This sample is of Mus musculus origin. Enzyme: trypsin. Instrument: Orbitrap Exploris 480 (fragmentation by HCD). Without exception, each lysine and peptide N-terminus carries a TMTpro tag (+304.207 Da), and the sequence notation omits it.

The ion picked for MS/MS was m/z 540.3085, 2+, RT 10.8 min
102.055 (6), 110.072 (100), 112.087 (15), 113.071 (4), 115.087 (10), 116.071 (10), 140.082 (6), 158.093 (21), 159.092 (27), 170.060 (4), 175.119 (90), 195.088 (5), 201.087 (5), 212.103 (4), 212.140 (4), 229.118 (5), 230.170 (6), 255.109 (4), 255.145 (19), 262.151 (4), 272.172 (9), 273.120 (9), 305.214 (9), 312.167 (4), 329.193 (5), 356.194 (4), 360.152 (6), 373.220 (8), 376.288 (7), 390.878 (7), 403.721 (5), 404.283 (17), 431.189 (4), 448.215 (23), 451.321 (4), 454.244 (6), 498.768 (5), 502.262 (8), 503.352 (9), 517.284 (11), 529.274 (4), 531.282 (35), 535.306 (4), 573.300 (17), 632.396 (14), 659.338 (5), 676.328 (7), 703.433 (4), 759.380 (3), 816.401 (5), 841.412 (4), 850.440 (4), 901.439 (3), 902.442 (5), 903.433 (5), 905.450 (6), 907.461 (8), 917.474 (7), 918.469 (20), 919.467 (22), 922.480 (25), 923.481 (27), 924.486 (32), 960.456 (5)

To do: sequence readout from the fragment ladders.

Precursor at m/z 540.3085 and 2+, hence neutral mass 1078.602 Da.

y ladder, starting at 19.018 for water plus a proton, read from the C-terminus:
y1 175.119: +156.101 = R
y(n) 448.215: +273.096 = a gap consistent with S + W
y(n) 676.328: +228.113 = a gap consistent with D + L/I, or E + V, or M + P
From the final y ion to the whole peptide (MH+): 403.28 = V with the terminal +304.21

b series, N-terminal end first, starting from the mass of a proton (1.007):
b1 404.283: +403.276 = V with the terminal +304.21
b2 503.352: +99.069 = V
b3 632.396: +129.044 = E
b4 703.433: +71.037 = A
Whole peptide (MH+, less water) minus the last b ion: 358.17 = an unresolved gap

Given the precursor mass, the b ion at 703.433 and the y ion at 175.119 break bonds that are 202.06 apart: a gap consistent with A + M, or C + V, or D + S

Sequence with mass gaps: VVEA{202.06}R.

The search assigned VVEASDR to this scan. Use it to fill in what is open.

202.06 = SD (calculated 202.059)
Peptide mass: 1078.594 Da (calculated).

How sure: almost certain
Annotated peaks: imm. E 102.055 | imm. R-17 112.087 | y1-17 158.093 | y1 175.119 | y2-17 273.120 | cleaved tag 305.214 | y3-17 360.152 | a1 376.288 | b1 404.283 | y4-17 431.189 | y4 448.215 | b2 503.352 | b3 632.396 | y6 676.328 | b4 703.433